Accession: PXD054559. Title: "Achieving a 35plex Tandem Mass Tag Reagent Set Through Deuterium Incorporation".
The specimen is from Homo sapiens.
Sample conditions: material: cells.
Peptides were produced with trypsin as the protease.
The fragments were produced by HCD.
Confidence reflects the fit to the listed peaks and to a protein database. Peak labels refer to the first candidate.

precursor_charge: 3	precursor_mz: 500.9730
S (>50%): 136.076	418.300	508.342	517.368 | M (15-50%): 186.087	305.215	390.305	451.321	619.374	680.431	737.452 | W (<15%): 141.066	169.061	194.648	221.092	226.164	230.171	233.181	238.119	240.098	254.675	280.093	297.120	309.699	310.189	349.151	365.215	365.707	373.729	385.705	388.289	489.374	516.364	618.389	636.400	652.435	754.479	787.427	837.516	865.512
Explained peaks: 451.321 is y1 +K[+304.2071]; 226.164 is y1++; 508.342 is y2 +G; 254.675 is y2++; 636.400 is y3 +Q; 418.300 is b1 +[+304.2071]-I; 517.368 is b2 +V; 680.431 is b3 +Y; 737.452 is b4 +G; 865.512 is b5 +Q; 618.389 is y3-H2O; 619.374 is y3-NH3; 310.189 is y3-NH3++; 390.305 is a1; 489.374 is a2; 652.435 is a3; 837.516 is a5; 186.087 is internal GQ; 221.092 is internal YG; 349.151 is internal YGQ; 136.076 is immonium Y; 305.215 is cleaved tag
Peptide call: [+304.2071]-IVYGQQGK[+304.2071]
Posterior probability: 99%
Modified residues: a TMTpro tag on the N-terminus and a TMTpro tag on K8
Chemical formula: C56[13C]14H115N13[15N]4O18
Mass error: +1.0 ppm
Intensity explained: 85%
Bonds covered: 7 of 7
Protein match: BRCA2-interacting transcriptional repressor EMSY (EMSY, Q7Z589)
Position in protein: 656-663
Protein's organism: Homo sapiens